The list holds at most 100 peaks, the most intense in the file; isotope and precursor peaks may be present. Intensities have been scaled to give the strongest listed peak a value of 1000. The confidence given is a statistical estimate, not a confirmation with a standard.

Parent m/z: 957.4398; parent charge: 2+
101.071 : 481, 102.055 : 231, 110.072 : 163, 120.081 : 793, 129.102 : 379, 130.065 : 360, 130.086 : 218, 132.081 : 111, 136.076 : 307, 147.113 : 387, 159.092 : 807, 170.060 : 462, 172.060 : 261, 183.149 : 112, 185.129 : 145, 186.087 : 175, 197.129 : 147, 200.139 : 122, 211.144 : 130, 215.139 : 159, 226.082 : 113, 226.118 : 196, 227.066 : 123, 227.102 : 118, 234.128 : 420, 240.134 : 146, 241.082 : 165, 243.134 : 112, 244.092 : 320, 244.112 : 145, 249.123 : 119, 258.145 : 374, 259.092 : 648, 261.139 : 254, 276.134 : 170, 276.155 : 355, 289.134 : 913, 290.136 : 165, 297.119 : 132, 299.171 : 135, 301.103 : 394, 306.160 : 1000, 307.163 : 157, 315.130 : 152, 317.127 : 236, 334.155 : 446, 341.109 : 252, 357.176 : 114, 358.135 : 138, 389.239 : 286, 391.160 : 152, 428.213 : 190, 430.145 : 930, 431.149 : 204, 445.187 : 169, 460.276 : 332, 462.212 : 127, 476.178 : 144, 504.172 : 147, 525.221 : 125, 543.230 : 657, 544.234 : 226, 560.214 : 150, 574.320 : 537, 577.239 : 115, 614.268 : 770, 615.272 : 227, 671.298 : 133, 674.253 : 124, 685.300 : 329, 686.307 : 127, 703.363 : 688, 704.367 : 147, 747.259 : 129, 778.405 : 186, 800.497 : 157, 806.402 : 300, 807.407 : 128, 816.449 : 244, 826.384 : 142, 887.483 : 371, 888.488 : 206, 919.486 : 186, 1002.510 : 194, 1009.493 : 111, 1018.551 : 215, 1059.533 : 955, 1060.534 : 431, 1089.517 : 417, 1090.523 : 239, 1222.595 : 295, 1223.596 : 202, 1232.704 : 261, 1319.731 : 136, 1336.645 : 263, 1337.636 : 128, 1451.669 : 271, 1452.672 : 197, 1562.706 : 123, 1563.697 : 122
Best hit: WFQDNYGDAIENALEK selected as M+1
Certainty: 90%
Elemental formula: C86H121N21O29; Share of listed intensity explained: 50%; From protein: Serine/threonine-protein kinase SMG1 (SMG1, Q96Q15); Taxon: Homo sapiens
Marked peaks:
101.071,imm. Q
102.055,imm. E
120.081,imm. F
129.102,y1-H2O
130.086,y1-NH3
136.076,imm. Y
147.113,y1
159.092,imm. W
244.092,internal GDA
258.145,y2-H2O
276.155,y2
297.119,internal ENA-H2O
299.171,internal NAL
306.160,a2
307.163,a2 M+1
315.130,internal ENA
334.155,b2
357.176,internal IEN
358.135,internal QDN
389.239,y3
391.160,internal FQD
428.213,internal AIEN
445.187,b3-NH3
460.276,y4
462.212,b3
560.214,b4-NH3
574.320,y5
577.239,b4
674.253,b5-NH3
703.363,y6
704.367,y6 M+1
816.449,y7
887.483,y8
888.488,y8 M+1
1002.510,y9
1059.533,y10
1060.534,y10 M+1
1222.595,y11
1223.596,y11 M+1
1336.645,y12
1451.669,y13
1452.672,y13 M+1
1562.706,y14-NH3
1563.697,y14-NH3 M+1

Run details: The biological source of the sample is Homo sapiens. Sample conditions: material: T lymphocyte nuclei; extract: TiO2 phosphopeptide enrichment; silac mix: resting vs IL-2 stimulated 5 min. Protease: trypsin. Fragmentation | HCD.